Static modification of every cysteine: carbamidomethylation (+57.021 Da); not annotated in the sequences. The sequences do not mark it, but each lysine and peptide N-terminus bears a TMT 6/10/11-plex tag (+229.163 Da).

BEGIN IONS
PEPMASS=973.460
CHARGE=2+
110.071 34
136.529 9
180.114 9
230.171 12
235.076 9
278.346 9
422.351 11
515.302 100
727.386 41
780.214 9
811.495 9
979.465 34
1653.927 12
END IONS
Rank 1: VADPDHDHTGFLTEY (prob. 60%)
Measured neutral mass: 1944.905 Da
What each peak is: b3+ (515.302), b5+ (727.386), H immonium (110.071), b7+ (979.465), tag ion (230.171)

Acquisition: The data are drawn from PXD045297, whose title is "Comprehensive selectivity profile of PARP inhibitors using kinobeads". The material is from Homo sapiens. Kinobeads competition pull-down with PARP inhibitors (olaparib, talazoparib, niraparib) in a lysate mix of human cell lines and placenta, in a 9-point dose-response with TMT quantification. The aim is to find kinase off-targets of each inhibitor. The sample: material: lysate mix of HEK293, K-562, HepG2 cells and placenta; method: kinobeads pull-down, TMT labelled. Proteolysis: trypsin.